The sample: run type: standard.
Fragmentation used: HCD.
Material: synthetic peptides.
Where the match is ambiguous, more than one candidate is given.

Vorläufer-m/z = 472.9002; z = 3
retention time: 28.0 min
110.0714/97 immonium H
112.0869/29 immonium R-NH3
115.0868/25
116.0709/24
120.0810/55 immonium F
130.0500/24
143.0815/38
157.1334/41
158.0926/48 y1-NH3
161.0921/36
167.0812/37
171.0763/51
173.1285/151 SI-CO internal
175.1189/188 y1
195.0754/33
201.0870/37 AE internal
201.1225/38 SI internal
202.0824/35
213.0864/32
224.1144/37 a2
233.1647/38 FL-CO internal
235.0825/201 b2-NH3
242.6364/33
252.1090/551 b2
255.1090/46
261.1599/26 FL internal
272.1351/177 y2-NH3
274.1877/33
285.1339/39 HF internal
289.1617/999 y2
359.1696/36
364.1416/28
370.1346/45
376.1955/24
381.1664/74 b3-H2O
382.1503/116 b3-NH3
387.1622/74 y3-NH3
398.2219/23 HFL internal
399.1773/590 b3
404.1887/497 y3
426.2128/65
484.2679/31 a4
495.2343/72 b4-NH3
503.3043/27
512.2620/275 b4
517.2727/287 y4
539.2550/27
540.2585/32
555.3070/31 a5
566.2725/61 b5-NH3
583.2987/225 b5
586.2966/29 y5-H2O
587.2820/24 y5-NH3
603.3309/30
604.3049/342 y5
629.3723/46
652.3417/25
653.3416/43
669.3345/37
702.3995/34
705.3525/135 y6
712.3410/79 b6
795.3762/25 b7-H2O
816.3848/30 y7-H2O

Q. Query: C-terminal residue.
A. R (arginine).

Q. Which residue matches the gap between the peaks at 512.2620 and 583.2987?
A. The distance between the peaks is 71.0367, which fits the residue mass of alanine (A), 71.0371.

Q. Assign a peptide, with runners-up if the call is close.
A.
#1 NHFLAETSIDNR: 0.99

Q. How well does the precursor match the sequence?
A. Theoretical m/z 472.9004; mass error -0.4 ppm.

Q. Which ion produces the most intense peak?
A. m/z 289.1617 is identified as y2, representing the last 2 residues (NR), charge 1+.

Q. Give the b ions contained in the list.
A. b2, b3, b4, b5 and b6.